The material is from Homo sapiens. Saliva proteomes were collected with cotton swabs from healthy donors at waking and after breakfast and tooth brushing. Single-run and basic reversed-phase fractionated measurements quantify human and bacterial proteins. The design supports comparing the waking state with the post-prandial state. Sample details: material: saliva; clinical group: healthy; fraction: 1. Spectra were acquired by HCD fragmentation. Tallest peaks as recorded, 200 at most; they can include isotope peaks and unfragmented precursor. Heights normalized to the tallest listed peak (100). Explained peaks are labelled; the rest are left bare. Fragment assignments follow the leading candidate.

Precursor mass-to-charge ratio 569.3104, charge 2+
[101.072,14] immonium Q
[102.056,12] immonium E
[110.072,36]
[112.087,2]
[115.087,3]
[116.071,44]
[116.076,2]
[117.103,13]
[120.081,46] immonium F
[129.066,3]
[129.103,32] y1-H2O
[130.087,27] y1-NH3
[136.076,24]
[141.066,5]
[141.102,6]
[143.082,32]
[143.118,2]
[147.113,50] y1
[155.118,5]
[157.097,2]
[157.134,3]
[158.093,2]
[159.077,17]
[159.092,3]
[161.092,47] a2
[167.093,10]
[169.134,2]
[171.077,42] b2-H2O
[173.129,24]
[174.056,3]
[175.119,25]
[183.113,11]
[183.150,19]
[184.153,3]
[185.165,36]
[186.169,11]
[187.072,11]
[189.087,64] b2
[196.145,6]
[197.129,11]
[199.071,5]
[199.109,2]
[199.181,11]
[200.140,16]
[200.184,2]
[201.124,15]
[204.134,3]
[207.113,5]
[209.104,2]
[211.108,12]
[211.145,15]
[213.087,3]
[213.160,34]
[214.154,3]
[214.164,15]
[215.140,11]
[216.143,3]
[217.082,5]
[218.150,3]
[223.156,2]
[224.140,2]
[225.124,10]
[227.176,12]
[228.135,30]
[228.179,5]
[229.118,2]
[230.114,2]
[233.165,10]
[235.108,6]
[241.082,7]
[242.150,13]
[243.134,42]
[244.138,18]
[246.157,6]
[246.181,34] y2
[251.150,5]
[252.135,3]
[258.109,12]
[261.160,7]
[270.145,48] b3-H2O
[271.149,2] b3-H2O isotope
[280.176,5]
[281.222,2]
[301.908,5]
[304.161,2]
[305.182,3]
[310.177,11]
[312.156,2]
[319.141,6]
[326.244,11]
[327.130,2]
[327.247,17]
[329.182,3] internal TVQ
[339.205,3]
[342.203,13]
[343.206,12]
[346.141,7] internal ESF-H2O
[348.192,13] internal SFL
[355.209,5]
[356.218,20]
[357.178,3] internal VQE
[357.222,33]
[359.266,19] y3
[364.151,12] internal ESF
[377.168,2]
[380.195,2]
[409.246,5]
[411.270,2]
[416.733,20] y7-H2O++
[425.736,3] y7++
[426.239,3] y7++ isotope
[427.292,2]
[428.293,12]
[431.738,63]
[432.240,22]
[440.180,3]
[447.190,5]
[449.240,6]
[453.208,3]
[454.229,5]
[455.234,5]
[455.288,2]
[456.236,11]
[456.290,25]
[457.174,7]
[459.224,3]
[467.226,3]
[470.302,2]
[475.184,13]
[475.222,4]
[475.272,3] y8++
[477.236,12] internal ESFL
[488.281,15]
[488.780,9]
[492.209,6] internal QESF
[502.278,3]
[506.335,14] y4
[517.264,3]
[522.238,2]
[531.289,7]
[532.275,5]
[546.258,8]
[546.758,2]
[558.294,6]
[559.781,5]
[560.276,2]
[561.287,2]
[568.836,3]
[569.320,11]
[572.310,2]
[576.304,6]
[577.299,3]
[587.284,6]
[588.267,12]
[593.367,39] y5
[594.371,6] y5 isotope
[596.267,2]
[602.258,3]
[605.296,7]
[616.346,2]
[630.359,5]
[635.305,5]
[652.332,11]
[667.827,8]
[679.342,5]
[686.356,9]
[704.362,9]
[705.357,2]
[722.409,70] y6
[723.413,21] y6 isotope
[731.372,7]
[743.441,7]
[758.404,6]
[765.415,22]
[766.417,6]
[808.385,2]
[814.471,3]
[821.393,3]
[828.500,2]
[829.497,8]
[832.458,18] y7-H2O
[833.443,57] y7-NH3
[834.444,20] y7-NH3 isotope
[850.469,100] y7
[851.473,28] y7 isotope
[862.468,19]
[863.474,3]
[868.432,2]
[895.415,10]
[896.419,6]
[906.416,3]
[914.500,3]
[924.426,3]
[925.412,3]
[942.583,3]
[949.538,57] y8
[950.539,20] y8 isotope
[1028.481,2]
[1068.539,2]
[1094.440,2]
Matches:
1. STVQESFLVK (confidence 0.99)
Mods: none; Mass error: -1.3 ppm; Explained intensity: 41%; Backbone bonds with an ion: 8 of 9; Protein: Alpha-2-macroglobulin-like protein 1 (A2ML1, A8K2U0); Location: 230-239; Taxon: Homo sapiens; Neutral mass: 1136.606 Da